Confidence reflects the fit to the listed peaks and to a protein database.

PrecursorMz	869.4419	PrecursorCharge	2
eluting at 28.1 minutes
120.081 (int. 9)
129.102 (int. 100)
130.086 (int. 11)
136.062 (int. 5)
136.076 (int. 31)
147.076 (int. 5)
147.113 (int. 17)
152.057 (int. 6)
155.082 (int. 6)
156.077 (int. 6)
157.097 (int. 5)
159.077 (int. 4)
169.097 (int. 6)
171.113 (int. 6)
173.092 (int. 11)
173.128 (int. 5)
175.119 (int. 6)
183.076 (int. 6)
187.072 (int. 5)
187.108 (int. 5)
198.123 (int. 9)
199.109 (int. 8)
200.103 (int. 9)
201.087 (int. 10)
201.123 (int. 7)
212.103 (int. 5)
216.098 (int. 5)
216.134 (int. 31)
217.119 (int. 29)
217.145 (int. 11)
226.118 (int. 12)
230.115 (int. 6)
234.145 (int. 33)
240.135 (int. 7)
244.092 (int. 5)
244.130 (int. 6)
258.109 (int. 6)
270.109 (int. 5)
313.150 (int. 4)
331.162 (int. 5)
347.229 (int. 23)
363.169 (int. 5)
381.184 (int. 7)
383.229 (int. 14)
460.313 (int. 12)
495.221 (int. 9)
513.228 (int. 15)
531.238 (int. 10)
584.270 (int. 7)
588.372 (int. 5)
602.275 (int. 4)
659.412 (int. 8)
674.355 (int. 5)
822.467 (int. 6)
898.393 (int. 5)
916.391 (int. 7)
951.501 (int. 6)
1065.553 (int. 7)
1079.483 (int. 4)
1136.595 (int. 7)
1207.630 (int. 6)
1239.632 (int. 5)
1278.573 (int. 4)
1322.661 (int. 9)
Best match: EASKDAANEYAQILSK, 90%
Modified residues: none
Molecular formula: C74H120N20O28
Theoretical neutral mass: 1736.8581 Da
Error: +6.4 ppm
Share of listed intensity explained: 75%
Backbone bonds with an ion: 13 of 15
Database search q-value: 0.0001
Order not fixed by the main ion series: E1-A2, S3-K4
Peak identities:
129.102  y(1)-H2O
234.145  y(2)
136.076  immonium Y
216.134  y(2)-H2O
217.119  y(2)-NH3
347.229  y(3)
147.113  y(1)
513.228  b(5)-H2O
460.313  y(4)
173.092  a(2)
130.086  y(1)-NH3
201.087  b(2)
531.238  b(5)
1322.661  y(12)
200.103  internal AQ
659.412  y(6)
584.270  b(6)-H2O
916.391  b(9)
201.123  internal LS
1136.595  y(10)
1065.553  y(9)
822.467  y(7)
1207.630  y(11)
244.130  internal KD
951.501  y(8)
258.109  internal DAA
183.076  b(2)-H2O
898.393  b(9)-H2O
216.098  internal NE-CO
244.092  internal NE
363.169  internal YAQ
187.072  internal DA
270.109  b(3)-H2O
173.128  internal LS-CO
588.372  y(5)
331.162  internal SKD
313.150  internal SKD-H2O
159.077  internal AS
1278.573  b(12)
1079.483  b(10)
602.275  b(6)

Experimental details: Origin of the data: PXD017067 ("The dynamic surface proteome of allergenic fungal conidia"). Sample details: organism: Alternaria alternata; material: resting conidia. Protease used: trypsin. Spectra from Q Exactive.